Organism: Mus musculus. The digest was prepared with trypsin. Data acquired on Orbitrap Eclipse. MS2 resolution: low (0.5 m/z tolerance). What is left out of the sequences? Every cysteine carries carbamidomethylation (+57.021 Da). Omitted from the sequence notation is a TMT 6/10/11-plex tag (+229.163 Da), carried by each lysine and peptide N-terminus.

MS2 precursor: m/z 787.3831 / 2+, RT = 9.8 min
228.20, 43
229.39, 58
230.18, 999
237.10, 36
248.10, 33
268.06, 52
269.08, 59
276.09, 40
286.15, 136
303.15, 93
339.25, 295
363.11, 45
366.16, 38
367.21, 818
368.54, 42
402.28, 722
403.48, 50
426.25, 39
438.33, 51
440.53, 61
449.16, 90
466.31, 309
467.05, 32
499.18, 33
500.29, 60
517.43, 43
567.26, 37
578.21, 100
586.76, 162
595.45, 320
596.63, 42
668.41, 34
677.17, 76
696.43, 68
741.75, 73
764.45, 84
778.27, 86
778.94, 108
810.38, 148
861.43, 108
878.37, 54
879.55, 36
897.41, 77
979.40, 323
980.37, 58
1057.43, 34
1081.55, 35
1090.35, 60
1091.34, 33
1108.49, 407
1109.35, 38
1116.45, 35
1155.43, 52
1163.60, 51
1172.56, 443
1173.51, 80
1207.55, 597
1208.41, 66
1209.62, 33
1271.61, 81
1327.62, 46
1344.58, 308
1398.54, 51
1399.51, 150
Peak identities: [(367.21, "b1"), (402.28, "y3"), (1207.55, "y10"), (1172.56, "b8"), (1108.49, "y9"), (979.40, "y8"), (595.45, "b3"), (466.31, "b2"), (339.25, "a1"), (586.76, "b8^2"), (1399.51, "b10"), (810.38, "b5"), (286.15, "y2-17"), (861.43, "y7-17"), (303.15, "y2"), (449.16, "b6^2"), (778.27, "parent-18^2"), (764.45, "y6"), (1271.61, "b9"), (1173.51, "b8 M+1"), (897.41, "b6"), (696.43, "b4"), (1208.41, "y10 M+1"), (500.29, "y4-17"), (980.37, "y8 M+1"), (878.37, "y7"), (1155.43, "b8-17"), (438.33, "a2"), (517.43, "y4"), (596.63, "b3 M+1"), (1109.35, "y9 M+1"), (567.26, "a3"), (1057.43, "b7"), (668.41, "a4"), (499.18, "y4-18")]
Top hit: HVETNSCDVQR
Conf.: near certain
Other contenders: none found
Molecular formula: C60[13C]4H105N20[15N]O23S; Error: -0.1 ppm; Share of listed intensity explained: 70%; Protein: Villin-1 (Vil1, Q62468); Organism: Mus musculus; Measured neutral mass: 1572.752 Da